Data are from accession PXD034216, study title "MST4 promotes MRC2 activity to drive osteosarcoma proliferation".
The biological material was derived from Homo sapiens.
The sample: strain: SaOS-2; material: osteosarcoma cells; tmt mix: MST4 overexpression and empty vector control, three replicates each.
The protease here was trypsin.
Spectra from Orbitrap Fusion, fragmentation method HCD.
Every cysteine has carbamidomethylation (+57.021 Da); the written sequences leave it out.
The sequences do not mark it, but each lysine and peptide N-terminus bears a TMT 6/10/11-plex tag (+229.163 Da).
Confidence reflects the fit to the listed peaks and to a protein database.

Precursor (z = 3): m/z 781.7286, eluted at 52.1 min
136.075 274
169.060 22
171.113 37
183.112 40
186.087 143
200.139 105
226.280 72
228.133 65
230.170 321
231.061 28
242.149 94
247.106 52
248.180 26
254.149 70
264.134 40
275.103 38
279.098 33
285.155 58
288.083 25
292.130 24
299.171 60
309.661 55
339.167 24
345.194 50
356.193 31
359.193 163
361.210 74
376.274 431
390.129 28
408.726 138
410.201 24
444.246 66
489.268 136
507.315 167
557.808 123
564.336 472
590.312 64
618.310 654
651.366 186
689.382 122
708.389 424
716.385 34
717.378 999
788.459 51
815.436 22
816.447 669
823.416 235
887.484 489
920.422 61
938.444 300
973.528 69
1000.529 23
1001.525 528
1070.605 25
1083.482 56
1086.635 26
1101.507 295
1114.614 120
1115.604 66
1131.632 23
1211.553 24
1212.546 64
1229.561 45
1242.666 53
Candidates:
#1 MQEVVANLQYDDGSGMK | near certain
Elemental formula: C94[13C]8H165N23[15N]2O33S2; Matched intensity: 85%; Source protein: DNA damage-binding protein 1 (DDB1, Q16531); Organism: Homo sapiens; Residues whose order the peaks leave open: none
Fragment assignments:
136.075 274 imm Y
169.060 22 ?
171.113 37 int(VA)
183.112 40 ?
186.087 143 int(AN)
200.139 105 int(NL-CO)
226.280 72 ?
228.133 65 int(NL)
230.170 321 cleaved tag
231.061 28 int(DD)
242.149 94 int(LQ)
247.106 52 ?
248.180 26 ?
254.149 70 ?
264.134 40 int(QY-CO)
275.103 38 ?
279.098 33 int(YD)
285.155 58 int(VAN)
288.083 25 int(DDG)
292.130 24 int(QY)
299.171 60 int(ANL)
309.661 55 ?
339.167 24 ?
345.194 50 ?
356.193 31 int(NLQ)
359.193 163 ?
361.210 74 b(1)+
376.274 431 y(1)+
390.129 28 ?
408.726 138 ?
410.201 24 ?
444.246 66 ?
489.268 136 b(2)+
507.315 167 y(2)+
557.808 123 ?
564.336 472 y(3)+
590.312 64 a(3)+
618.310 654 b(3)+
651.366 186 y(4)+
689.382 122 a(4)+
708.389 424 y(5)+
716.385 34 ?
717.378 999 b(4)+
788.459 51 ?
815.436 22 ?
816.447 669 b(5)+
823.416 235 y(6)+
887.484 489 b(6)+
920.422 61 ?
938.444 300 y(7)+
973.528 69 a(7)+
1000.529 23 ?
1001.525 528 b(7)+
1070.605 25 ?
1083.482 56 ?
1086.635 26 ?
1101.507 295 y(8)+
1114.614 120 b(8)+
1115.604 66 ?
1131.632 23 ?
1211.553 24 y(9)-H2O+
1212.546 64 y(9)-NH3+
1229.561 45 y(9)+
1242.666 53 b(9)+